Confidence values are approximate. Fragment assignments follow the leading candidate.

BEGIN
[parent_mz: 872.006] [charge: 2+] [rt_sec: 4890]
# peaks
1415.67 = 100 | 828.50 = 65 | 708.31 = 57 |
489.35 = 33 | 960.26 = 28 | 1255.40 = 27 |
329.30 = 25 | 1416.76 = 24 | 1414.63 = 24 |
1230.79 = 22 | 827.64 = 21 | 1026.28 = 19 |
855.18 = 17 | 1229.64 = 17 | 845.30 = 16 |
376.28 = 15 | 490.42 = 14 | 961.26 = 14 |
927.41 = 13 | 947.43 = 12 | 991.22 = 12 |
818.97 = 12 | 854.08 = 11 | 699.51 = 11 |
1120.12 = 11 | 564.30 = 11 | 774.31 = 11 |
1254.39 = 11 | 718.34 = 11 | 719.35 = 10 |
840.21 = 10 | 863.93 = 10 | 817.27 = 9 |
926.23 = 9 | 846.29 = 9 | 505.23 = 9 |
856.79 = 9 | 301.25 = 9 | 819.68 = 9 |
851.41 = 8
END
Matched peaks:
- 708.31: y11²⁺
- 489.35: y2
- 329.30: b1
- 1414.63: y11
- 376.28: y1
- 490.42: y2 iso1
- 718.34: y4
- 817.27: y5
- 301.25: a1
Best hit: [TMT6plex]-VPGSQVEVNDIK[TMT6plex] - 0.90
Chemical formula: C71[13C]8H133N17[15N]2O24
Explained intensity: 26%
Bond coverage: 5 of 11
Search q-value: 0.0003
Protein match: SLIT-ROBO Rho GTPase-activating protein 3 (SRGAP3, O43295)
Residues: 543-554
Neutral mass: 1741.997 Da
Residues whose order the peaks leave open: P2-E7, N9-D10

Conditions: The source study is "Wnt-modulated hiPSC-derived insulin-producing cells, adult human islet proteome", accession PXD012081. Organism of origin: Homo sapiens. Sample conditions: run type: fraction series; material: hiPSC-derived pancreatic endocrine cells and adult pancreatic islets (mixed in TMT pool); extract: basic pH reversed-phase peptide fraction. The digest was prepared with trypsin. Data were collected with CID fragmentation on Orbitrap Fusion. Low-resolution MS/MS; allow 0.5 m/z on fragment masses.